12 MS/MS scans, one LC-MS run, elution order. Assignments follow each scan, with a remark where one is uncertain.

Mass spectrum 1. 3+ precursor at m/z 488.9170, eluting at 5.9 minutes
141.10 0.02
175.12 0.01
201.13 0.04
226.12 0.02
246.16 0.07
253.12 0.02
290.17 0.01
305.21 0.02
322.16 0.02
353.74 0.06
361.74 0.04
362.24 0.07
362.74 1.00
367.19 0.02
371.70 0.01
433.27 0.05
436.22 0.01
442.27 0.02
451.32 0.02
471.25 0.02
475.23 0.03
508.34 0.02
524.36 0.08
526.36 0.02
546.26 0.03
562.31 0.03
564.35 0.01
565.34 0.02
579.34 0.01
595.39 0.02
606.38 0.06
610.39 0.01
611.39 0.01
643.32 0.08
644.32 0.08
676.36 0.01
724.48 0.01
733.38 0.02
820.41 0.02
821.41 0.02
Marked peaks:
y1	175.12
y2	246.16
y5	475.23
y6	546.26
y7	643.32
y7^2+	322.16
b1	433.27
b2	562.31
b3	676.36
b4	733.38
b5	820.41
tag ion	305.21
y7 13C	644.32
b5 13C	821.41
Potential peptides:
#1 (tmtpro)-QENGSPAGGDAR picked at isotope +2 | 0.90
Calculated monoisotopic mass: 1461.7133 Da; Taxon: Mus musculus; Residues the ladder does not order: G8-D10

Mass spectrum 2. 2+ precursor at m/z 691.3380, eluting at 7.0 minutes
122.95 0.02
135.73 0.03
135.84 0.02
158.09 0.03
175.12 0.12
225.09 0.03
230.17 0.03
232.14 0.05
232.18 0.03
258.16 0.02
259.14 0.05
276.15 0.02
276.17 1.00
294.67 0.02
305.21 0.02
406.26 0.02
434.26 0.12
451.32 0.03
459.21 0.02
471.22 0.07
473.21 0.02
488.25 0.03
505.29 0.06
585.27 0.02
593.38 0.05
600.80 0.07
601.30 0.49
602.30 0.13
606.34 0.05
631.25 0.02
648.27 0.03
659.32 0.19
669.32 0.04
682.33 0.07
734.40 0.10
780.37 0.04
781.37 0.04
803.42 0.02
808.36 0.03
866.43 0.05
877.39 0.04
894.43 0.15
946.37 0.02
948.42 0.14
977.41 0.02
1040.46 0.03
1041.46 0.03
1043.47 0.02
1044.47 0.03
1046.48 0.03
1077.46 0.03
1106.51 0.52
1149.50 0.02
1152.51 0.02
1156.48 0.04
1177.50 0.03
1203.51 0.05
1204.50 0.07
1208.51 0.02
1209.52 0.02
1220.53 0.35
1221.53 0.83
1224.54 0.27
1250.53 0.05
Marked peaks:
y1	175.12
y2	276.17
y4	488.25
y5	648.27
y7	877.39
y8	948.42
b1	434.26
b2	505.29
b3	606.34
b4	734.40
b5	894.43
b7	1106.51
y1-NH3	158.09
y2-H2O	258.16
y2-NH3	259.14
y4-NH3	471.22
y5-NH3	631.25
a1	406.26
a5	866.43
prec-H2O^2+	682.33
tag ion	305.21
Potential peptides:
#1 (tmtpro)-EATQC(cam)PDTR | 0.99
Calculated monoisotopic mass: 1380.6628 Da; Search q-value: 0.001; Taxon: Mus musculus; Residues the ladder does not order: P6-D7

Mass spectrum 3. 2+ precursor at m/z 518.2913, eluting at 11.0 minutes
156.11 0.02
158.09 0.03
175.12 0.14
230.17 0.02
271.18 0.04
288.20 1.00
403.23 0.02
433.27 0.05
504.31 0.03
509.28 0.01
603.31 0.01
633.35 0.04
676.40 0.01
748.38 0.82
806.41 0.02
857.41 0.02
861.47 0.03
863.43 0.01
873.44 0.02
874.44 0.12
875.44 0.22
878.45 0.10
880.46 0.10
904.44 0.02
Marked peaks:
y1	175.12
y2	288.20
y3	403.23
y5	603.31
b2	433.27
b3	504.31
b4	633.35
b5	748.38
b6	861.47
y1-NH3	158.09
y2-NH3	271.18
prec-H2O^2+	509.28
Potential peptides:
#1 (tmtpro)-GAAEDLR | 0.75

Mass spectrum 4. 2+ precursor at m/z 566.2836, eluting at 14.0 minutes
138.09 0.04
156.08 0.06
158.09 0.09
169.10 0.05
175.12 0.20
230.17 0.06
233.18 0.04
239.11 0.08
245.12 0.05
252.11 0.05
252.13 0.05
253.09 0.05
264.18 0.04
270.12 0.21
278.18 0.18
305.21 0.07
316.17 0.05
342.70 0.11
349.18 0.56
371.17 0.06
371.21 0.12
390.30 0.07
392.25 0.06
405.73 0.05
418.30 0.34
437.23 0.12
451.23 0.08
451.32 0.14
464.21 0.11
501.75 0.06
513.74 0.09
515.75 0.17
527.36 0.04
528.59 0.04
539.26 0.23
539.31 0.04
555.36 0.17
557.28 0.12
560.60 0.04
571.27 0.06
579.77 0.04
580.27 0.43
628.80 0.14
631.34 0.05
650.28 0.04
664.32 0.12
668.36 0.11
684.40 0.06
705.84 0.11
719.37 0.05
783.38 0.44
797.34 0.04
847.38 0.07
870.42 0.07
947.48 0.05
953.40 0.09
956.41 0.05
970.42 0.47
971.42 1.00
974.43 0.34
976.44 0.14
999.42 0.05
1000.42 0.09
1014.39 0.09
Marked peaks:
y1	175.12
y3	349.18
y4	464.21
b1	392.25
b2	539.31
b3	668.36
b4	783.38
b5	870.42
y1-NH3	158.09
y2-NH3	245.12
prec-H2O^2+	557.28
tag ion	305.21
Potential peptides:
#1 (tmtpro)-SFEDSSR | 0.98
Calculated monoisotopic mass: 1130.5529 Da; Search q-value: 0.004; Taxon: Mus musculus; Residues the ladder does not order: none

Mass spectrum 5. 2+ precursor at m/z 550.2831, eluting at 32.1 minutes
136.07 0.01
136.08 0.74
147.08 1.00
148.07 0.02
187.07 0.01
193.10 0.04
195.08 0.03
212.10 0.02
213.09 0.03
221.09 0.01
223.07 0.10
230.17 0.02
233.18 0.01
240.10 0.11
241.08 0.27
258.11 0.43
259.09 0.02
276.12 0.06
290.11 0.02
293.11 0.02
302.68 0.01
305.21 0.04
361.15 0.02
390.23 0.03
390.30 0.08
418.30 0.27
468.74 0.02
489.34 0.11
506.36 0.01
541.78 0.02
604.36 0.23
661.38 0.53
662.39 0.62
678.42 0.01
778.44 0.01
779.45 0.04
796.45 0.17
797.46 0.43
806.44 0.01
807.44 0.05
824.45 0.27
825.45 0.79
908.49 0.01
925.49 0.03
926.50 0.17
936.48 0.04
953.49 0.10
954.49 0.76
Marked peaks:
y1	147.08
y2	276.12
b1	418.30
b2	489.34
b3	604.36
b4	661.38
b5	824.45
b6	953.49
y2-H2O	258.11
y2-NH3	259.09
b5-H2O	806.44
a1	390.30
a5	796.45
a6	925.49
internal AD	187.07
internal GY-CO	193.10
internal GY	221.09
internal YE	293.11
imm. Y	136.08
tag ion	305.21
Potential peptides:
#1 (tmtpro)-IADGYEQ | 0.99
Calculated monoisotopic mass: 1098.5518 Da; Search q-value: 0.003; Taxon: Mus musculus; Residues the ladder does not order: none

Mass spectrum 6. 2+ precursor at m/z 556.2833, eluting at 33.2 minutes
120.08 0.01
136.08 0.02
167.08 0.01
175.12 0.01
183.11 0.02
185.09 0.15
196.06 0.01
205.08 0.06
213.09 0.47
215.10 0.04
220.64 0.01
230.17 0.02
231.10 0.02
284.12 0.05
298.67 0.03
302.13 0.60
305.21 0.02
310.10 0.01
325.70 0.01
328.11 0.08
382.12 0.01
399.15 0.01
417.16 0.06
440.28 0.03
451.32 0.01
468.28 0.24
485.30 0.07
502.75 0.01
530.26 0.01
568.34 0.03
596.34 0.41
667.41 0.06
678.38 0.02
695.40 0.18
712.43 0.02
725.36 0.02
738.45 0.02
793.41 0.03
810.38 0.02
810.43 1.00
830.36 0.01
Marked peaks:
y2	205.08
y3	302.13
y4	417.16
b1	468.28
b2	596.34
b3	695.40
b4	810.43
y3-H2O	284.12
y4-H2O	399.15
b3-NH3	678.38
b4-NH3	793.41
a1	440.28
a2	568.34
a3	667.41
internal DP-CO	185.09
internal DP	213.09
internal VD	215.10
internal DPD	328.11
imm. Y	136.08
tag ion	305.21
Potential peptides:
#1 (tmtpro)-YQVDPDA | 0.98
Calculated monoisotopic mass: 1110.5518 Da; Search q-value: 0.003; Taxon: Mus musculus; Residues the ladder does not order: D6-A7

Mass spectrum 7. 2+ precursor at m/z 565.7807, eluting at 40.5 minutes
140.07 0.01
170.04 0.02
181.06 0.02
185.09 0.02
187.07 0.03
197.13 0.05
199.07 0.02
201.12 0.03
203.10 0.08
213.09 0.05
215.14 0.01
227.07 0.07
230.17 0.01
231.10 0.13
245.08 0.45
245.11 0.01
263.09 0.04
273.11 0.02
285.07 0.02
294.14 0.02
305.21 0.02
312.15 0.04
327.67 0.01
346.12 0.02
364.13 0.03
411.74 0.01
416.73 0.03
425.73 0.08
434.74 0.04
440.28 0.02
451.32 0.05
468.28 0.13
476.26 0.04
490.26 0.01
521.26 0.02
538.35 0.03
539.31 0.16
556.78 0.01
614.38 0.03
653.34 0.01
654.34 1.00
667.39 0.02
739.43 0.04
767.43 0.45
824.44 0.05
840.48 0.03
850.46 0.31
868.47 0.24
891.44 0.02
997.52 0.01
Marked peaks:
y2	263.09
y3	364.13
b1	468.28
b2	539.31
b3	654.34
b4	767.43
b5	868.47
b6	997.52
y2-H2O	245.08
y3-H2O	346.12
b5-H2O	850.46
a1	440.28
a4	739.43
a5	840.48
prec-H2O^2+	556.78
internal AD	187.07
internal LT-H2O	197.13
internal TE-CO	203.10
internal TE-H2O	213.09
internal LT	215.14
internal TE	231.10
tag ion	305.21
Potential peptides:
#1 (tmtpro)-YADLTED | 0.99
Calculated monoisotopic mass: 1129.5464 Da; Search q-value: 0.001; Taxon: Mus musculus; Residues the ladder does not order: none

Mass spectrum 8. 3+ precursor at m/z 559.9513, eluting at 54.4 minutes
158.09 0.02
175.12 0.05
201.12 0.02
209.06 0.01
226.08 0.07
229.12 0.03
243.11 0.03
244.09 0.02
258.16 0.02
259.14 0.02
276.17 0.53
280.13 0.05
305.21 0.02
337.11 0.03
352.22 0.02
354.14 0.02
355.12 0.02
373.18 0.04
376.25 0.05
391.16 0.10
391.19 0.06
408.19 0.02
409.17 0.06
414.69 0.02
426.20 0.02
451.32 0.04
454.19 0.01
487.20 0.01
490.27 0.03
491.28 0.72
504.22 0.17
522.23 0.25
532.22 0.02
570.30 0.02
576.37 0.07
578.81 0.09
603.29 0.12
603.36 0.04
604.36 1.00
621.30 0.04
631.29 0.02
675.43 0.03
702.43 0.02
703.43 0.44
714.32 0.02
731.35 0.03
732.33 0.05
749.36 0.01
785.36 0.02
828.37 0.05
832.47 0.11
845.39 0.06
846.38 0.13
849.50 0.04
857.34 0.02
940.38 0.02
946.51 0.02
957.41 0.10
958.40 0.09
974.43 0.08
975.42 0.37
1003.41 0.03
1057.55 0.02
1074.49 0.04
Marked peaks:
y1	175.12
y2	276.17
y3	391.19
y4	522.23
y5	621.30
y6	749.36
y7	846.38
y8	975.42
y9	1074.49
b1	376.25
b2	491.28
b3	604.36
b4	703.43
b5	832.47
b7	1057.55
y1-NH3	158.09
y2-H2O	258.16
y2-NH3	259.14
y3-H2O	373.18
y4-H2O	504.22
y5-H2O	603.29
y6-H2O	731.35
y6-NH3	732.33
y7-H2O	828.37
y7-H2O^2+	414.69
y8-H2O	957.41
y8-NH3	958.40
a3	576.37
a4	675.43
internal DI-CO	201.12
internal N(-nh3)Q	226.08
internal DI	229.12
internal EN(-nh3)Q-H2O	337.11
internal EN(-nh3)Q	355.12
internal VEN(-nh3)Q	454.19
tag ion	305.21
Potential peptides:
#1 (tmtpro)-ADIVEN(-nh3)QVMDTR | 0.40
#2 (tmtpro)-ADIVENQ(-nh3)VMDTR | 0.35
The peaks do not settle the modification site.

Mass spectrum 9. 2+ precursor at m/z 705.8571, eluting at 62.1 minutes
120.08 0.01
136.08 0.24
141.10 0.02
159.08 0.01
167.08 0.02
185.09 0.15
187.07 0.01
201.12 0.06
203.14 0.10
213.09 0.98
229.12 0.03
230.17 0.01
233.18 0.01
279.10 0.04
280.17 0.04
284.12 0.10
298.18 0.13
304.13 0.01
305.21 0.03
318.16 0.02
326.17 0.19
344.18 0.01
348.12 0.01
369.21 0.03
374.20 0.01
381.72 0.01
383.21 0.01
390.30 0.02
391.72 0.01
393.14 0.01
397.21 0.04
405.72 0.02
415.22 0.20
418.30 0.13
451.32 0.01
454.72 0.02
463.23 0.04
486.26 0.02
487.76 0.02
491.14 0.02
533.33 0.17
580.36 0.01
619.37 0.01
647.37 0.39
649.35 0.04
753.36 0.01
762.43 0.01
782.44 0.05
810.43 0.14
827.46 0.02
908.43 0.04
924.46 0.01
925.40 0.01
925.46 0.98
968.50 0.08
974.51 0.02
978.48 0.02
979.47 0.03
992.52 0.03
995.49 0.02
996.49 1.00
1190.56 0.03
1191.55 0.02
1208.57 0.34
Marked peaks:
y2	203.14
y3	318.16
y4	415.22
y5	486.26
b1	418.30
b2	533.33
b3	647.37
b4	810.43
b5	925.46
b6	996.49
b8	1208.57
y4-H2O	397.21
b5-NH3	908.43
b6-H2O	978.48
b6-NH3	979.47
b8-H2O	1190.56
b8-NH3	1191.55
a1	390.30
a3	619.37
a4	782.44
a6	968.50
internal DA-CO	159.08
internal PD-CO	185.09
internal DA	187.07
internal DI-CO	201.12
internal PD	213.09
internal DI	229.12
internal YD	279.10
internal DAP	284.12
internal PDI	326.17
internal DNY	393.14
imm. Y	136.08
tag ion	305.21
Potential peptides:
#1 (tmtpro)-LDNYDAPDIA | 0.99
Calculated monoisotopic mass: 1409.6999 Da; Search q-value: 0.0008; Residues the ladder does not order: I9-A10

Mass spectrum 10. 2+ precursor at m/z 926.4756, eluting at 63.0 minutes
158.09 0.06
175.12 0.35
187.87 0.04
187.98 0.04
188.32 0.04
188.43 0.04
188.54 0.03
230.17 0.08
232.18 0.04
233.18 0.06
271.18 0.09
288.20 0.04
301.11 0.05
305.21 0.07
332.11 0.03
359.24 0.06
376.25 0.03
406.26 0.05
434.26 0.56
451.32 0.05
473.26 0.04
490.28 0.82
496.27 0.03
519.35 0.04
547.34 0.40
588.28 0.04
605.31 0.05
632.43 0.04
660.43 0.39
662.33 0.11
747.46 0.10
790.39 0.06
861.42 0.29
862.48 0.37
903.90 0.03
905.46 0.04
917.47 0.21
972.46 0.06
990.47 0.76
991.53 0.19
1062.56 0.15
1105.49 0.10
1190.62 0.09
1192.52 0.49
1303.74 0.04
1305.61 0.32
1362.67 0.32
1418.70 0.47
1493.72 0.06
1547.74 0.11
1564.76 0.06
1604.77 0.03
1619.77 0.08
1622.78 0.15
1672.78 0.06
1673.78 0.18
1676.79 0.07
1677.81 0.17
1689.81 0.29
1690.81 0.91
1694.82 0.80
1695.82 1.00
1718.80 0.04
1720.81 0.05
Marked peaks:
y1	175.12
y2	288.20
y3	359.24
y4	490.28
y5	605.31
y6	662.33
y7	790.39
y8	861.42
y9	990.47
y10	1105.49
y11	1192.52
y12	1305.61
y13	1418.70
b1	434.26
b2	547.34
b3	660.43
b4	747.46
b5	862.48
b6	991.53
b7	1062.56
b8	1190.62
b10	1362.67
b11	1493.72
b12	1564.76
y1-NH3	158.09
y2-NH3	271.18
y4-NH3	473.26
y5-NH3	588.28
y9-H2O	972.46
a1	406.26
a2	519.35
a3	632.43
prec-H2O^2+	917.47
internal QGD	301.11
internal SDE	332.11
tag ion	305.21
Potential peptides:
#1 (tmtpro)-ELISDEAQGDMALR | 0.99
Calculated monoisotopic mass: 1850.9369 Da; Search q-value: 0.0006; Taxon: Mus musculus; Residues the ladder does not order: none

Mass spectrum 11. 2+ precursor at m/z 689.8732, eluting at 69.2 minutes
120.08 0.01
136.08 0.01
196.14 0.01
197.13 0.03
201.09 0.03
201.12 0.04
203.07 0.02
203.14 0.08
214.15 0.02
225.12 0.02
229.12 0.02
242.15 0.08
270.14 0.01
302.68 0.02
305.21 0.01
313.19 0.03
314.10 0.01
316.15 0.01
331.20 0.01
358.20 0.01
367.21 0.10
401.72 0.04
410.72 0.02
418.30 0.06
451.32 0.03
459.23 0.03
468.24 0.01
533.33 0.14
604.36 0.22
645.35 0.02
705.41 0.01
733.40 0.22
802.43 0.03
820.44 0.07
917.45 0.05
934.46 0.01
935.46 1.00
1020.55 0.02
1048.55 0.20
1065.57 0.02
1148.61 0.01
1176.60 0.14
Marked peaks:
y2	203.14
y3	331.20
b1	418.30
b2	533.33
b3	604.36
b4	733.40
b5	820.44
b6	935.46
b7	1048.55
b8	1176.60
y3-H2O	313.19
b5-H2O	802.43
b6-H2O	917.45
a4	705.41
a7	1020.55
a8	1148.61
internal AE	201.09
internal DL-CO	201.12
internal SD	203.07
internal LQ-CO	214.15
internal DL	229.12
internal LQ	242.15
internal SDL	316.15
tag ion	305.21
Potential peptides:
#1 (tmtpro)-LDAESDLQLA | 0.99
Calculated monoisotopic mass: 1377.7312 Da; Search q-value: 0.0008; Taxon: Mus musculus; Residues the ladder does not order: L9-A10

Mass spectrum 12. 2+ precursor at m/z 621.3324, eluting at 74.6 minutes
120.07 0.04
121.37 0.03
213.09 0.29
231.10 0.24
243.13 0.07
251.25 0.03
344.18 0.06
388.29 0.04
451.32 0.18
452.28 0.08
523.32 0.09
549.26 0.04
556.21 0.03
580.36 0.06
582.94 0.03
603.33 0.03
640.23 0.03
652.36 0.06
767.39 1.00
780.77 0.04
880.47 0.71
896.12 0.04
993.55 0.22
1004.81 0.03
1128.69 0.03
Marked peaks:
y1	120.07
b1	452.28
b2	523.32
b3	652.36
b4	767.39
b5	880.47
b6	993.55
y2-H2O	231.10
y3-H2O	344.18
internal LE	243.13
Potential peptides:
#1 (tmtpro)-FAEDILET | 0.99
Calculated monoisotopic mass: 1240.6512 Da; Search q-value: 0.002; Taxon: Mus musculus; Residues the ladder does not order: none

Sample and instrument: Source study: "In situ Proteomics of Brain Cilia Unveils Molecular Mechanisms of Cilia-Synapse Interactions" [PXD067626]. The sample is from Mus musculus. Digestion protease: trypsin. Fragmentation by HCD.